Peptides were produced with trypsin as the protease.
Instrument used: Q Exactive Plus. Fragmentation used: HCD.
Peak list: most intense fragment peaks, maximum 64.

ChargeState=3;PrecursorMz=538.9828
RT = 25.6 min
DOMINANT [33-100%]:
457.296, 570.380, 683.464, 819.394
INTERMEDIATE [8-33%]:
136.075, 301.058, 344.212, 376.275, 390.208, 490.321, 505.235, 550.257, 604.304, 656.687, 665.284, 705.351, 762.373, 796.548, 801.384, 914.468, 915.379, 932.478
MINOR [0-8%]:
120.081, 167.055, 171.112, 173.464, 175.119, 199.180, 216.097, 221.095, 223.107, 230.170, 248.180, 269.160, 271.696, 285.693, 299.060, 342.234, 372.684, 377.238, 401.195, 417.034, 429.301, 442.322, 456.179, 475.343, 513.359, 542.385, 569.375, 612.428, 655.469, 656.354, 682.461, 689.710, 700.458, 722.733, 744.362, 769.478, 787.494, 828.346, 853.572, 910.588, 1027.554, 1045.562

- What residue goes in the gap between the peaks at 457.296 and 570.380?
  For a gap of 113.084, the match is leucine or isoleucine (L/I), with residue mass 113.084.

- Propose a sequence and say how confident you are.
  [TMT6plex]-NIILLGGTVDSQR (prob. 0.99)

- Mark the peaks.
  171.112	internal-LG
175.119	y1
216.097	internal-SQ
230.170	tag ion
344.212	b1
372.684	y7-H2O(2+)
390.208	y3
401.195	y8-H2O(2+)
429.301	a2
457.296	b2
505.235	y4
542.385	a3
570.380	b3
604.304	y5
655.469	a4
683.464	b4
705.351	y6
744.362	y7-H2O
762.373	y7
796.548	b5
801.384	y8-H2O
819.394	y8
853.572	b6
910.588	b7
914.468	y9-H2O
932.478	y9
1027.554	y10-H2O
1045.562	y10